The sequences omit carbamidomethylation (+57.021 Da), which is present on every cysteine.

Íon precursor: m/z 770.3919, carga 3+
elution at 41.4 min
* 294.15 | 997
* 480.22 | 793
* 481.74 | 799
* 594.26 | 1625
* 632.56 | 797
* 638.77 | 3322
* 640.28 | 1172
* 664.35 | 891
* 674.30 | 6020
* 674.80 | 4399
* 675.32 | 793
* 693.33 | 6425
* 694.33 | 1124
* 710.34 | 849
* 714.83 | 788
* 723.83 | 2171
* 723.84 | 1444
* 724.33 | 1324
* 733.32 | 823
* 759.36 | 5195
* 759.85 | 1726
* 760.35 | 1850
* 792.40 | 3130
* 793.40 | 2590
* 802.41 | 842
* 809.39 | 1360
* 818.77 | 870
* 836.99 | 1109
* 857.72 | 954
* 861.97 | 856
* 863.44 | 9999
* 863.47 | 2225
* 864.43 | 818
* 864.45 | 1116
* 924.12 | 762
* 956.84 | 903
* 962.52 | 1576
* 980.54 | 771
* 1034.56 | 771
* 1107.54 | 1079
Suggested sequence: PATVQHPAPDFDAVAVVNGEFK (confidence 0.90)
Elemental formula: C105H157N27O32; Calculated mass: 2308.1488 Da; Precursor error: +2.2 ppm; Bonds covered: 8 of 21; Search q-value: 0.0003
Ions assigned: 294.15 y2, 481.74 y9^2+, 594.26 y5, 638.77 b12^2+, 674.30 b13^2+, 693.33 y6, 694.33 y6 iso1, 714.83 b14-H2O^2+, 723.83 b14^2+, 759.36 b15^2+, 792.40 y7, 802.41 b8, 809.39 b16^2+, 863.44 y8, 962.52 y9

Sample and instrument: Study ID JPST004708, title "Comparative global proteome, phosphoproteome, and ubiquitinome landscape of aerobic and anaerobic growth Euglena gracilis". The sample under study is from Euglena gracilis. Sample conditions: strain: NIES-48; material: cells; treatment: anaerobic (sealed, dark, no shaking, 2 days); medium: nitrogen-free modified Cramer-Myers medium pH 3.5; extract: K-epsilon-GG ubiquitin remnant peptide enrichment; method: timsTOF HT, 60 min gradient, DDA. Peptides were generated by digestion with trypsin. Fragments were measured at unit resolution, so match them within 0.5 m/z.